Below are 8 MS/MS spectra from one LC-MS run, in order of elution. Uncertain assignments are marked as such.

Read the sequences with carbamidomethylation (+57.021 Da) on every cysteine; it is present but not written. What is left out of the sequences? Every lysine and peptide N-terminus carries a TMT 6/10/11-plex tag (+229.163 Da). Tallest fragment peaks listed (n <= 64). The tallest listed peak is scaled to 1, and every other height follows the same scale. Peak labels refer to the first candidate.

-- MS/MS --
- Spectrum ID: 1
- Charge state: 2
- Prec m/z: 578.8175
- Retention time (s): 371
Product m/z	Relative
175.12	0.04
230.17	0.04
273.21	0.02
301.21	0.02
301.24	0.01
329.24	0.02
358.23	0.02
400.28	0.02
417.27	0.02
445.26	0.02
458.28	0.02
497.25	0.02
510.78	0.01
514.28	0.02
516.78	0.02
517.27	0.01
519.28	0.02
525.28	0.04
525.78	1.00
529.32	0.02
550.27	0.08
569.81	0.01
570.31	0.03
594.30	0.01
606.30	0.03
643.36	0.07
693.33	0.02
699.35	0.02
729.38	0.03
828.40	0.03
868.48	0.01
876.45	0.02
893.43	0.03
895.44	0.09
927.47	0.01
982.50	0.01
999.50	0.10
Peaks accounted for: 175.12 (y1), 230.17 (intact tag), 301.24 (a1), 329.24 (b1), 458.28 (b2), 497.25 (y4-17), 514.28 (y4), 529.32 (b3), 569.81 (prec-18^2), 570.31 (prec-17^2), 643.36 (b4), 699.35 (y6), 828.40 (y7), 868.48 (b6)
Peptide call: VEANPQNR
Posterior probability: 99%
Alternative assignments: nothing close
Cleavages seen: 6 of 7
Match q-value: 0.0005
Neutral mass: 1155.620 Da
Residues the ladder does not order: P5-Q6

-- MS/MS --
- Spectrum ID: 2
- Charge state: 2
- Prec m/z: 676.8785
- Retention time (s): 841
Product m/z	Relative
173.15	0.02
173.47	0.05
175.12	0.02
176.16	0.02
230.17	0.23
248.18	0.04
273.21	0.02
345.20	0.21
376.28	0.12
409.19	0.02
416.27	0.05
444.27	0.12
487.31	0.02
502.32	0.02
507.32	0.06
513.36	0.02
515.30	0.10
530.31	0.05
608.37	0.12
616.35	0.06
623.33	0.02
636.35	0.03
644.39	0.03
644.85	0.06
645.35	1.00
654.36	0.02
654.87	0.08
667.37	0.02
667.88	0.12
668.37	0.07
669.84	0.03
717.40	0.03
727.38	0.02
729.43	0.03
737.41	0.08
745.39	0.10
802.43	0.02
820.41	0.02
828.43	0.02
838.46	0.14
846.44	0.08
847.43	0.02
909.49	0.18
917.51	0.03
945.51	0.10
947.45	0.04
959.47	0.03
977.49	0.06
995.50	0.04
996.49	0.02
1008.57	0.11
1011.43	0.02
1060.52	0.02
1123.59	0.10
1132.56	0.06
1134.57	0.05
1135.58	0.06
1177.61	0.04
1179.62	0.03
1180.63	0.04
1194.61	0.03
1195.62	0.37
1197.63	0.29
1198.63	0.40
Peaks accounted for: 230.17 (intact tag), 345.20 (b1), 376.28 (y1), 416.27 (a2), 444.27 (b2), 487.31 (a3), 507.32 (y2), 515.30 (b3), 608.37 (y3), 616.35 (b4), 667.88 (prec-18^2), 668.37 (prec-17^2), 717.40 (a5), 727.38 (b5-18), 737.41 (y4), 745.39 (b5), 828.43 (b6-18), 838.46 (y5), 846.44 (b6), 909.49 (y6), 959.47 (b7-18), 977.49 (b7), 1008.57 (y7)
Peptide call: DVATETMK
Posterior probability: 99%
Alternative assignments: nothing close
Cleavages seen: 7 of 7
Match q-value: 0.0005
Neutral mass: 1351.742 Da
Residues the ladder does not order: none

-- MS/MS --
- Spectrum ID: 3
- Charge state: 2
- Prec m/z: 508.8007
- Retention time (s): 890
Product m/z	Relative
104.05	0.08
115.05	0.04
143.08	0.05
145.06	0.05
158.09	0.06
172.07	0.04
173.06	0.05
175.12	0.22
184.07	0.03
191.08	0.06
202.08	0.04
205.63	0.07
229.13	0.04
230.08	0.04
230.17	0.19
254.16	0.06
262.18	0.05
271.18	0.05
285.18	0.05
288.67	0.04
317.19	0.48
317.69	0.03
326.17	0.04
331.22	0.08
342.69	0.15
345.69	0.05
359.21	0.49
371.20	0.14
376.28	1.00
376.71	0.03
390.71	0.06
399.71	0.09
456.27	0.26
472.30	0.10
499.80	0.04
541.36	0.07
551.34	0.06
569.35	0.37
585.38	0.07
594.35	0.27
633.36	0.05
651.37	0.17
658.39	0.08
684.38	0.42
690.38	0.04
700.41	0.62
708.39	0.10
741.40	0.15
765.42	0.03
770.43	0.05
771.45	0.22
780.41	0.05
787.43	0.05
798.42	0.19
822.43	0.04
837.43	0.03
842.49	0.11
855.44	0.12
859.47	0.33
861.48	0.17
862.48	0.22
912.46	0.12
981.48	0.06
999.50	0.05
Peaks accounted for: 158.09 (y1-17), 175.12 (y1), 229.13 (y2-17), 230.17 (intact tag), 317.19 (y3), 331.22 (a1), 359.21 (b1), 472.30 (b2), 499.80 (prec-18^2), 585.38 (b3), 658.39 (y6), 700.41 (b4), 771.45 (b5), 842.49 (b6)
Peptide call: EILDAAR
Posterior probability: 75%
Alternative assignments: ELLDAAR (confidence 25%)
Neutral mass: 1015.587 Da

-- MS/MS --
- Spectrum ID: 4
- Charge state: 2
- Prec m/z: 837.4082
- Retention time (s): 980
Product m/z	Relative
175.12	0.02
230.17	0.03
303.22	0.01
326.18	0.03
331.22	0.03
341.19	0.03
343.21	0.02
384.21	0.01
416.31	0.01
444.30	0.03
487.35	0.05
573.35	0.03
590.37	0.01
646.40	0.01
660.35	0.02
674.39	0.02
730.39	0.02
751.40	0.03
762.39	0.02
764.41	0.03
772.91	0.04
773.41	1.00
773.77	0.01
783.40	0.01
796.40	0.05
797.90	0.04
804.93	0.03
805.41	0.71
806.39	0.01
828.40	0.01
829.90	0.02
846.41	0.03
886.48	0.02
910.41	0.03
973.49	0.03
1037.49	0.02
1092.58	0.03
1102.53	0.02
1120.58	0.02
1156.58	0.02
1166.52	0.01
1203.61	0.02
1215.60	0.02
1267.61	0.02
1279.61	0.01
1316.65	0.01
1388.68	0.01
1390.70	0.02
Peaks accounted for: 175.12 (y1), 230.17 (intact tag), 303.22 (a1), 326.18 (y3-17), 331.22 (b1), 343.21 (y3), 416.31 (a2), 444.30 (b2), 573.35 (b3), 646.40 (a4), 660.35 (y6-64), 674.39 (b4), 805.41 (prec-64^2), 828.40 (prec-18^2), 886.48 (b6-64), 1120.58 (b8-64), 1166.52 (y10-64), 1267.61 (b9-64), 1279.61 (y11-64)
Peptide call: TLETM(+15.99)ESFM(+15.99)PAR
Posterior probability: 90%
Alternative assignments: nothing close
Cleavages seen: 6 of 11
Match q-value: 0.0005
Neutral mass: 1672.802 Da
Residues the ladder does not order: M5-M9, P10-A11

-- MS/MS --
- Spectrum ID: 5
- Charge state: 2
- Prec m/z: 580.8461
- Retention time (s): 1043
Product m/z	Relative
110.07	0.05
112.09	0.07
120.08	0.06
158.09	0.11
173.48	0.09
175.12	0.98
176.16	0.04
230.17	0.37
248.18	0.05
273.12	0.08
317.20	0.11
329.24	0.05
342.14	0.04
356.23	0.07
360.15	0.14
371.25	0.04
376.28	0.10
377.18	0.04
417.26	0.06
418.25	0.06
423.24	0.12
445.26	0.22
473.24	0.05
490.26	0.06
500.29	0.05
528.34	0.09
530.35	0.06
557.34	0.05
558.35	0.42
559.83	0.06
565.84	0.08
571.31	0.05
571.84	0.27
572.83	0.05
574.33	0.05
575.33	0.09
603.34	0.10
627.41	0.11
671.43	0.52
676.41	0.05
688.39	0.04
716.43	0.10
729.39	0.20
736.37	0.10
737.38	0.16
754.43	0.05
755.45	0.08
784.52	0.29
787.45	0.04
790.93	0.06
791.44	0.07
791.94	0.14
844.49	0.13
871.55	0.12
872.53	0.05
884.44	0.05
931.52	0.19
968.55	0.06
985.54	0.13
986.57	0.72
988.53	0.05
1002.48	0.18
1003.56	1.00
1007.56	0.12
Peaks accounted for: 112.09 (immonium R-17), 158.09 (y1-17), 175.12 (y1), 230.17 (intact tag), 273.12 (y2-17), 317.20 (b1), 360.15 (y3-17), 377.18 (y3), 445.26 (b2), 473.24 (y4-17), 490.26 (y4), 530.35 (a3), 558.35 (b3), 571.84 (prec-18^2), 603.34 (y5), 671.43 (b4), 716.43 (y6), 784.52 (b5), 844.49 (y7), 871.55 (b6), 986.57 (b7)
Peptide call: SQLLLSDR
Posterior probability: 99%
Alternative assignments: nothing close
Cleavages seen: 7 of 7
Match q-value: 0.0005
Neutral mass: 1159.678 Da
Residues the ladder does not order: none

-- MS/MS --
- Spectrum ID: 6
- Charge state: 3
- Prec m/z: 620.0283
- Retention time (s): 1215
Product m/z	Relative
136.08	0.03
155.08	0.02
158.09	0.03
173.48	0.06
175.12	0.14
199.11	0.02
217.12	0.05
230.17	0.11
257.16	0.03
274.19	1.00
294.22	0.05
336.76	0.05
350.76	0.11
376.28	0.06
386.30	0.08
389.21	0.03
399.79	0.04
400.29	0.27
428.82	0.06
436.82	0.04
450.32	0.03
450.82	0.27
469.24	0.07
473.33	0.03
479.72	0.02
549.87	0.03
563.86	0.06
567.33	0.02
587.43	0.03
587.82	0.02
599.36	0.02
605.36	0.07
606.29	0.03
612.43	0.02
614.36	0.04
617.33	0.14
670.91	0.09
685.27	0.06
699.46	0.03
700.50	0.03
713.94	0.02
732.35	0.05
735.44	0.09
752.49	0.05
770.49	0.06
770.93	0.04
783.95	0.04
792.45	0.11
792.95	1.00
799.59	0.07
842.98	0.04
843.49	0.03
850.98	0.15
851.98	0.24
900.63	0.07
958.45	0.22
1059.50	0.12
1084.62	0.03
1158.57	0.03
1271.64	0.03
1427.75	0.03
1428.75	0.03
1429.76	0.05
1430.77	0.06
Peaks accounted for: 158.09 (y1-17), 175.12 (y1), 199.11 (internal TP), 230.17 (intact tag), 257.16 (y2-17), 274.19 (y2), 294.22 (b1^2), 350.76 (b2^2), 389.21 (y3), 400.29 (b3^2), 450.82 (b4^2), 479.72 (y8^2), 563.86 (b6^2), 587.43 (b1), 617.33 (y5), 670.91 (b8^2), 685.27 (internal PEDVED), 700.50 (b2), 732.35 (y6), 735.44 (b9^2), 783.95 (b10-18^2), 792.95 (b10^2), 799.59 (b3), 900.63 (b4), 958.45 (y8), 1059.50 (y9), 1158.57 (y10), 1271.64 (y11)
Peptide call: KLVTPEDVEDVR
Posterior probability: 99%
Alternative assignments: nothing close
Cleavages seen: 10 of 11
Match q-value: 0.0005
Neutral mass: 1857.063 Da
Residues the ladder does not order: P5-E6

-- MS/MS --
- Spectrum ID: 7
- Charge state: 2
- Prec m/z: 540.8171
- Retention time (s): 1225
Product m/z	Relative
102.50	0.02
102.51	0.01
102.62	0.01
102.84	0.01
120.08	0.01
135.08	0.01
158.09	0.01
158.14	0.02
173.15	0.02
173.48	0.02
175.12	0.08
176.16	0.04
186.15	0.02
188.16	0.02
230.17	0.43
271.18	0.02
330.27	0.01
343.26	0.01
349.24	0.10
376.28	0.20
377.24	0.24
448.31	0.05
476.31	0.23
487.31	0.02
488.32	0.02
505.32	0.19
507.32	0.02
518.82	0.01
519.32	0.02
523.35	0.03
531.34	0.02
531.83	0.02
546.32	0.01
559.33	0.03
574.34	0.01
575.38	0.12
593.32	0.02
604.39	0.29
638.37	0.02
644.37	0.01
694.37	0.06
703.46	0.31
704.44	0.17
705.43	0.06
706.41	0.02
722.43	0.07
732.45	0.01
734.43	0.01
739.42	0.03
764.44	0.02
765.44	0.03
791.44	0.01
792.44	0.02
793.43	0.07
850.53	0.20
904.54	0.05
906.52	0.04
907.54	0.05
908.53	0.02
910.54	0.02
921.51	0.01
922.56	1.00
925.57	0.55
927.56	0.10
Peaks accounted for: 120.08 (immonium F), 158.09 (y1-17), 175.12 (y1), 230.17 (intact tag), 271.18 (y2-17), 488.32 (y4), 593.32 (b3), 694.37 (b4), 764.44 (y6), 765.44 (a5), 793.43 (b5), 906.52 (b6)
Peptide call: SFETVLR
Posterior probability: 90%
Alternative assignments: nothing close
Cleavages seen: 5 of 6
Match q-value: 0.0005
Neutral mass: 1079.620 Da
Residues the ladder does not order: F2-E3

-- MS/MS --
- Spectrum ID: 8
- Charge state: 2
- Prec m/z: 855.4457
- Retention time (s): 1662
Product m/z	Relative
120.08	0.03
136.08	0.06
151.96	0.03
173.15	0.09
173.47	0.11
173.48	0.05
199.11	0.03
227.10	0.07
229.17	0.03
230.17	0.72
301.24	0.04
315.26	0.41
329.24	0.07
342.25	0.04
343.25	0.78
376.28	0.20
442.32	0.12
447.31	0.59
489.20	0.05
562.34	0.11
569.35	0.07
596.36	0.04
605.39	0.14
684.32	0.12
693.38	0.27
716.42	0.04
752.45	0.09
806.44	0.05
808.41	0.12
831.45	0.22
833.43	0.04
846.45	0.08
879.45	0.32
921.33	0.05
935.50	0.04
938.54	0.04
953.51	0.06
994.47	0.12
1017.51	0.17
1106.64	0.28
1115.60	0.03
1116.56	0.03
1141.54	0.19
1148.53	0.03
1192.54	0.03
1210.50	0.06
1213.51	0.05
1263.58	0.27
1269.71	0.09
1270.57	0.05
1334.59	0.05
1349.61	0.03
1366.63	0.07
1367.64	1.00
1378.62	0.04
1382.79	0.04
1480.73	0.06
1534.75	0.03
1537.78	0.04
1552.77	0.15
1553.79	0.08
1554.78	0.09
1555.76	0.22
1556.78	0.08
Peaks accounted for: 120.08 (immonium F), 199.11 (internal PE-28), 227.10 (internal PE), 230.17 (intact tag), 315.26 (a1), 343.25 (b1), 376.28 (y1), 447.31 (y2), 489.20 (internal PEFD), 562.34 (y3), 569.35 (b3), 684.32 (y10^2), 693.38 (y4), 716.42 (b4), 808.41 (y5), 831.45 (b5), 846.45 (prec-18^2), 879.45 (y6), 994.47 (y7), 1017.51 (b7), 1141.54 (y8), 1263.58 (b9), 1270.57 (y9), 1367.64 (y10)
Peptide call: LPEFDADMDAK
Posterior probability: 99%
Alternative assignments: nothing close
Cleavages seen: 10 of 10
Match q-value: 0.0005
Neutral mass: 1708.877 Da
Residues the ladder does not order: none

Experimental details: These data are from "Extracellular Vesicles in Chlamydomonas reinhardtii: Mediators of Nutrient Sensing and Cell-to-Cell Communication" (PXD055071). Source species: Chlamydomonas reinhardtii. Recorded for this sample: material: extracellular vesicles from culture medium. Enzyme used for proteolysis: trypsin. Which instrument and fragmentation? Orbitrap Fusion and HCD.